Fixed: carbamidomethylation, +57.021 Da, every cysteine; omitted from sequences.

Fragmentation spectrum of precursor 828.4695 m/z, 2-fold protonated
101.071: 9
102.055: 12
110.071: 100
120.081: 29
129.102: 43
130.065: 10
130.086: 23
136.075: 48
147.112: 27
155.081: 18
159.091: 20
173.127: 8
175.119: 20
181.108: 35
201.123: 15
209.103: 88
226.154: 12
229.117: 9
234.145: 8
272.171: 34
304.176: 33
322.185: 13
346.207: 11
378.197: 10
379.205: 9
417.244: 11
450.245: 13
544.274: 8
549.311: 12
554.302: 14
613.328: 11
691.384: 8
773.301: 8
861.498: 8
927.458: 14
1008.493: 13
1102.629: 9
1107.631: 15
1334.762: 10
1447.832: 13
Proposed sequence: HALGAVAQLLQHAAAGK [high]
Elemental formula: C73H122N24O20 | Precursor mass error: -1.4 ppm | Intensity explained: 62% | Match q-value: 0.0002 | Source protein: Ras GTPase-activating-like protein IQGAP3 (IQGAP3, Q86VI3) | Residues: 1207-1223
Peak labels: 101.071 imm(Q) | 110.071 imm(H) | 129.102 y1-H2O+ | 130.086 y1-NH3+ | 147.112 y1+ | 181.108 a2+ | 209.103 b2+ | 304.176 b3-H2O+ | 322.185 b3+ | 346.207 y4+ | 379.205 b4+ | 417.244 y5+ | 450.245 b5+ | 549.311 b6+ | 554.302 y6+ | 691.384 b14++ | 861.498 b9+ | 1102.629 b11+ | 1107.631 y11+ | 1334.762 y14+ | 1447.832 y15+

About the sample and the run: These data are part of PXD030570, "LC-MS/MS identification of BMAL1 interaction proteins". Material from Homo sapiens was analysed. The study examines how the circadian clock protein BMAL1 protects primate mesenchymal progenitor cells from aging by stabilizing heterochromatin and silencing LINE1. This dataset identifies BMAL1-interacting proteins by pull-down with BMAL1 as bait compared with a luciferase (Luc) control, followed by LC-MS/MS. The peptides result from digestion with trypsin. The instrument was Q Exactive, and the fragmentation method was HCD.